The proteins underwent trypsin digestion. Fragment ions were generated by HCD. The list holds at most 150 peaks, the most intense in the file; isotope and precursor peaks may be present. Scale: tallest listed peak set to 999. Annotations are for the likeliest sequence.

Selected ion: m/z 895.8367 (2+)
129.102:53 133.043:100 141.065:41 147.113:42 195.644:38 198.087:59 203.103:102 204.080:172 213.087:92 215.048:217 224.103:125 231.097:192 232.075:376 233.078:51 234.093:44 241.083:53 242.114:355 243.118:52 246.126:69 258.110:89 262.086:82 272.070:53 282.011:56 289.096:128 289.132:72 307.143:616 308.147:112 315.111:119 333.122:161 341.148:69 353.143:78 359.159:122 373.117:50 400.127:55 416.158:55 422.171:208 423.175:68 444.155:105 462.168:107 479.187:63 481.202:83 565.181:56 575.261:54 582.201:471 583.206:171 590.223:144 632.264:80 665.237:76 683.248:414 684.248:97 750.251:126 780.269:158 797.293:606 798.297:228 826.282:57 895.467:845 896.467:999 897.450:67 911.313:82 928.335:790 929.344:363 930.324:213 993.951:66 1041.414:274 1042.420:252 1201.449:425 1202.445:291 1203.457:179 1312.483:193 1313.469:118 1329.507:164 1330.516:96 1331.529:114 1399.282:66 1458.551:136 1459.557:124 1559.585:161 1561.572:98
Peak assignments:
129.102 y1-H2O+
133.043 immonium C(cam)
147.113 y1+
203.103 int TE-CO
204.080 a2+
213.087 int TE-H2O
231.097 int TE
232.075 b2+
233.078 b2+ iso1
234.093 int C[Carbamidomethyl]T-CO
258.110 int EQ
262.086 int C[Carbamidomethyl]T
289.096 int QC[Carbamidomethyl]
289.132 y2-H2O+
307.143 y2+
308.147 y2+ iso1
315.111 b3-H2O+
333.122 b3+
422.171 y3+
423.175 y3+ iso1
444.155 b4-H2O+
462.168 b4+
565.181 y4-NH3+
582.201 y4+
583.206 y4+ iso1
590.223 b5+
665.237 y5-H2O+
683.248 y5+
684.248 y5+ iso1
750.251 b6+
780.269 y6-NH3+
797.293 y6+
798.297 y6+ iso1
911.313 y7-NH3+
928.335 y7+
929.344 y7+ iso1
1041.414 y8+
1042.420 y8+ iso1
1201.449 y9+
1202.445 y9+ iso1
1203.457 y9+ iso2
1312.483 y10-NH3+
1329.507 y10+
1330.516 y10+ iso1
1331.529 y10+ iso2
1458.551 y11+
1459.557 y11+ iso1
1559.585 y12+
Best candidate: AC[Carbamidomethyl]TEQC[Carbamidomethyl]IMNTC[Carbamidomethyl]DC[Carbamidomethyl]K (prob. 99%)
Molecular formula: C66H111N21O27S5
Intensity explained: 68%
Bond coverage: 12 of 13
Order taken from the database: A1-C2